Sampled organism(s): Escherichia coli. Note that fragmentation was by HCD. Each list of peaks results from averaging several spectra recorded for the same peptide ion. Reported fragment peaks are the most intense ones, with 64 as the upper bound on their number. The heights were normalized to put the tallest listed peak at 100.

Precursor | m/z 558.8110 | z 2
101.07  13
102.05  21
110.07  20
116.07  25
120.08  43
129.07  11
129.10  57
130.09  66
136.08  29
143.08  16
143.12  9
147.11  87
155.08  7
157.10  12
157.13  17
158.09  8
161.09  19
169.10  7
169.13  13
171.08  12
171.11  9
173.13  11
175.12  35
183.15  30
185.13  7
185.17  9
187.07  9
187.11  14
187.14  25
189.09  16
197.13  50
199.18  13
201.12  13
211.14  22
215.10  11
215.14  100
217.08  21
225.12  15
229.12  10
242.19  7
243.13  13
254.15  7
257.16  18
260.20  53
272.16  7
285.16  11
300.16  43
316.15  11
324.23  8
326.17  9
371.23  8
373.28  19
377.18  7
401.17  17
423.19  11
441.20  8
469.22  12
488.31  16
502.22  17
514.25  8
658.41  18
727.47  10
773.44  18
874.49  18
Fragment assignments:
y1	147.11
y2	260.20
y3	373.28
y4	488.31
y6	658.41
y7	773.44
y8	874.49
b2	243.13
y1-18	129.10
y1-17	130.09
y2-18	242.19
b2-18	225.12
b3-18	326.17
b4-18	441.20
a1	102.05
a2	215.14
internal ADL	300.16
internal TDV	316.15
internal DVAD	401.17
Top hit: ELTDVADLLK
ID confidence: confident, 99%
Chemical formula: C49H85N11O18 | Monoisotopic mass: 1115.6074 Da | Bonds covered: 7 of 9 | Protein: Aspartate--tRNA ligase (aspS, P21889) | Residues: 291-300 | Order taken from the database: E1-L2, V5-A6